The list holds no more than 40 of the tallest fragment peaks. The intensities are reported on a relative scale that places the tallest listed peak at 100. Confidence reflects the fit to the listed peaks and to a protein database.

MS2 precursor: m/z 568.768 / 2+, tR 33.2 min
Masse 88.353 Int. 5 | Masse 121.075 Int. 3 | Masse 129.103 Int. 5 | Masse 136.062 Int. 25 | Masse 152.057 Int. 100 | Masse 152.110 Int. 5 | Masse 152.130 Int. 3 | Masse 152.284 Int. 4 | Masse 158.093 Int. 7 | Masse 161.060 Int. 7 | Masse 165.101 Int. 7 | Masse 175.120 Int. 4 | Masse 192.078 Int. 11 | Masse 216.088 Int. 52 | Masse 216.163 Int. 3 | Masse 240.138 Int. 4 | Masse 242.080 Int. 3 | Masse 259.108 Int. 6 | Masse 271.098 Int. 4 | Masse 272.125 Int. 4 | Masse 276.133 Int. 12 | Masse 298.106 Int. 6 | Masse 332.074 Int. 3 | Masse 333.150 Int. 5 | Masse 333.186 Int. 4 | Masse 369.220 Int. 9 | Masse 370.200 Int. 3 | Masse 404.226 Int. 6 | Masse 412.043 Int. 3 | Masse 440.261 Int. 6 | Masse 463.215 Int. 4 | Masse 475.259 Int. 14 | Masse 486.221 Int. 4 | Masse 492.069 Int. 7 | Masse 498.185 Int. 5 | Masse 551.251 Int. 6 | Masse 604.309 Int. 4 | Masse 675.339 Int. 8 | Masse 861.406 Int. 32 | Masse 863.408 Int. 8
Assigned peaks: y1 +R (175.12), y3 +TG (333.19), y4 +A (404.23), y5 +A (475.26), y6 +E (604.31), y7 +A (675.34), y9 +GE (861.41), b2 +FQ (276.13), b3 +G (333.15), y1-NH3 (158.09), y10-H2O++ (486.22), b2-NH3 (259.11), internal AEA (272.13)
Possible peptides:
1) FQGEAEAATGR	0.99
Chemical formula: C47H73N15O18
Calculated mass: 1135.5258 Da
Intensity explained: 27%
Bonds covered: 8 of 10
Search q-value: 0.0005
Protein: Uncharacterized protein (CHLRE_06g259100v5, A0A2K3DMK6)
Residues: 1043-1053
Species: Chlamydomonas reinhardtii
Residues the ladder does not order: F1-Q2, T9-G10

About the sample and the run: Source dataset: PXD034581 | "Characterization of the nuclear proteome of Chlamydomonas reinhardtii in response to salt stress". Species of origin: Chlamydomonas reinhardtii. The study examines how the green alga Chlamydomonas reinhardtii adapts to moderate salt stress, which raises neutral lipid content without slowing growth. Exponential-phase cultures were given 0.1 M NaCl or plain TAP medium for 24 hours, and the nuclear proteome was compared in three biological replicates per condition. Sample conditions: strain: CC-503 cw92 mt+; material: cells; extract: nuclear proteins; medium: TAP medium; time: 24 h. Proteolysis: trypsin. Acquired on maXis.